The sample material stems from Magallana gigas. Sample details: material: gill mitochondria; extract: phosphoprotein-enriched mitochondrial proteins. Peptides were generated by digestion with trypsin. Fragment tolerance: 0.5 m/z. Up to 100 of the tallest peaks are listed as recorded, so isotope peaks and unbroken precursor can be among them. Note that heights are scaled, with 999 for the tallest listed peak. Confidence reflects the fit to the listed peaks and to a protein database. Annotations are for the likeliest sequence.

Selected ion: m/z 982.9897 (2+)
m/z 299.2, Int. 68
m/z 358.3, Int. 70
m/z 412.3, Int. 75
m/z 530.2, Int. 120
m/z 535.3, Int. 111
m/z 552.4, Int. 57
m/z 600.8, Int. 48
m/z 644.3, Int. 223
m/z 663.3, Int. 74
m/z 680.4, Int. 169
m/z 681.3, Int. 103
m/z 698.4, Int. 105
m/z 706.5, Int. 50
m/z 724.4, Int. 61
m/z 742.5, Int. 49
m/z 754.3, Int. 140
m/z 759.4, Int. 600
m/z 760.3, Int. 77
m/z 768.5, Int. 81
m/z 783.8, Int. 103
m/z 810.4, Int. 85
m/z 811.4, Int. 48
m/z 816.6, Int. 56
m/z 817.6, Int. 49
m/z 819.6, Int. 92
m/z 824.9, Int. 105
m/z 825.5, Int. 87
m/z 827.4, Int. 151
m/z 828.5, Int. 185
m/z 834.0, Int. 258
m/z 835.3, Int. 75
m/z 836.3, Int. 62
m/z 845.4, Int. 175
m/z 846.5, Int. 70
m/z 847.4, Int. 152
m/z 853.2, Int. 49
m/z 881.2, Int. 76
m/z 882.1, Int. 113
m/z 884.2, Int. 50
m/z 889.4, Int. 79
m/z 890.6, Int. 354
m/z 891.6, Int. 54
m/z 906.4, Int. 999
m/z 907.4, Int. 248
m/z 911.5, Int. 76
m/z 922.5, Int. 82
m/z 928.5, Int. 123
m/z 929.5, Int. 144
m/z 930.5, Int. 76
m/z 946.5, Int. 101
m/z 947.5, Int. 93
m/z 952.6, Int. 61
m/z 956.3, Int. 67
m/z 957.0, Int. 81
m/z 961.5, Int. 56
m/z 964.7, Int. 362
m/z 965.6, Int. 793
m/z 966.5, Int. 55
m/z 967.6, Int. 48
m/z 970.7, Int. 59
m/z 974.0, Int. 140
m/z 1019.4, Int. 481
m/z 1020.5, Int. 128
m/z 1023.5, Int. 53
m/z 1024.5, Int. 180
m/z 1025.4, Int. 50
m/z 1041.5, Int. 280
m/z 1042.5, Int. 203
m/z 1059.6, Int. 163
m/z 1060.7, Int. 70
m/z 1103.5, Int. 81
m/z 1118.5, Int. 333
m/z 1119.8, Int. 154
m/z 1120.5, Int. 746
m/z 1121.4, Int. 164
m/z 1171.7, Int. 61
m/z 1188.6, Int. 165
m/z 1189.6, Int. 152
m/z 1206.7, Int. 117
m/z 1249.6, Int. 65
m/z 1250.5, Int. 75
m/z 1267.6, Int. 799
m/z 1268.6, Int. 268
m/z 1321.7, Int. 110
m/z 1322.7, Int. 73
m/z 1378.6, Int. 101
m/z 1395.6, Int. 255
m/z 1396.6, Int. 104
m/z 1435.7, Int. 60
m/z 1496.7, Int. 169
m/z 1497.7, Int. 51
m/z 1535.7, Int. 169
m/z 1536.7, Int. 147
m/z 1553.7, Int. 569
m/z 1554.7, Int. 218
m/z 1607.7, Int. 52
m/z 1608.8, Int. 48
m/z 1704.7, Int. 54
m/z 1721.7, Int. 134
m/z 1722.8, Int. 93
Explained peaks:
mz,ion
358.3,y3
530.2,y5
644.3,y6
759.4,y7
906.4,y8
1019.4,y9
1120.5,y10
1267.6,y11
1395.6,y12
1496.7,y13
1553.7,y14
834.0,y15++
890.6,y16++
299.2,b3
412.3,b4
845.4,b8
946.5,b9
1059.6,b10
1206.7,b11
1321.7,b12
1435.7,b13
1607.7,b15
1721.7,b16
889.4,y8-NH3
1103.5,y10-NH3
1249.6,y11-H2O
1250.5,y11-NH3
1378.6,y12-NH3
1535.7,y14-H2O
768.5,y14-H2O++
552.4,b6-H2O
680.4,b7-H2O
827.4,b8-H2O
828.5,b8-NH3
928.5,b9-H2O
929.5,b9-NH3
1041.5,b10-H2O
1188.6,b11-H2O
1704.7,b16-NH3
698.4,b7 or y12++
974.0,precursor-H2O++
760.3,y7 M+1
846.5,b8 M+1
907.4,y8 M+1
930.5,b9-NH3 M+1
1020.5,y9 M+1
1060.7,b10 M+1
1121.4,y10 M+1
1268.6,y11 M+1
1322.7,b12 M+1
1396.6,y12 M+1
1497.7,y13 M+1
1554.7,y14 M+1
1608.8,b15 M+1
1722.8,b16 M+1
Proposed peptides:
1) ANLLGTQFTLFDNGDNPK (0.99)
PTMs: none
Formula: C87H133N23O29
Calculated monoisotopic mass: 1963.9640 Da
Explained intensity: 68%
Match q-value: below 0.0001
Order not shown by the fragments: A1-N2, G14-D15, P17-K18